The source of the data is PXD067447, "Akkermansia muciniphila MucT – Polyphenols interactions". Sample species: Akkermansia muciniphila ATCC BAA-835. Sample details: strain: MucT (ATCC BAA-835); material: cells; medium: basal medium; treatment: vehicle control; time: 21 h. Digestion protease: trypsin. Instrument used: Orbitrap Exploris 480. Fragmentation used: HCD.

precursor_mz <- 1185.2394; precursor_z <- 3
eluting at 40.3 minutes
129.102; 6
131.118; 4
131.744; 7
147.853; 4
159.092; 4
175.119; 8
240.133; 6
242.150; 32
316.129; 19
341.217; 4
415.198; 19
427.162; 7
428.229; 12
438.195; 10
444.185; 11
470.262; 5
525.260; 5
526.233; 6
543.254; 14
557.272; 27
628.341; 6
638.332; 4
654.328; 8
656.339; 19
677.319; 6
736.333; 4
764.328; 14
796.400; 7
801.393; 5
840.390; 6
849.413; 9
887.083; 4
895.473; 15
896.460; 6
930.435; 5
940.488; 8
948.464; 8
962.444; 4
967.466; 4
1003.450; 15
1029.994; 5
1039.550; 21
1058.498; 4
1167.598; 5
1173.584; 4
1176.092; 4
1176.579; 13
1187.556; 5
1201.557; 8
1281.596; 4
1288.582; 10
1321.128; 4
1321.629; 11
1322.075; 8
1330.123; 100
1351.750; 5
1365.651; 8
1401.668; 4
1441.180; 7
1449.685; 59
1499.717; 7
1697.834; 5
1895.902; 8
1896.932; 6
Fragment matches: 175.119 y1 +R; 654.328 y5; 801.393 y6 +F; 930.435 y7 +E; 1058.498 y8 +Q; 1187.556 y9 +E; 1288.582 y10 +T; 1401.668 y11 +I; 1697.834 y14 +PQA; 849.413 y14++; 1895.902 y16 +PT; 948.464 y16++; 1029.994 y17++ +Y; 1281.596 y22++; 1330.123 y23++ +P; 1365.651 y24++ +A; 1449.685 y26++ +PA; 242.150 b2 +IQ; 428.229 b3 +W; 557.272 b4 +E; 656.339 b5 +V; 895.473 b8 +PAA; 1321.128 y23-H2O++; 1441.180 y26-NH3++; 638.332 b5-H2O; 628.341 a5; 240.133 internal PAA; 316.129 internal WE; 415.198 internal WEV; 438.195 internal PPAGD; 444.185 internal QWE; 543.254 internal QWEV; 159.092 imm. W; 1321.629 y23-H2O++ iso1
Proposed peptide: IQWEVPAAPPAGDYYPTPQAITEQEFENHVR
Estimated probability: 0.99
Modifications: none
Calculated monoisotopic mass: 3552.6950 Da
Mass error: +0.4 ppm
Share of listed intensity explained: 70%
Bonds covered: 18 of 30
From protein: PDZ domain-containing protein (Amuc_0119, B2ULS0)
Neutral mass: 3552.696 Da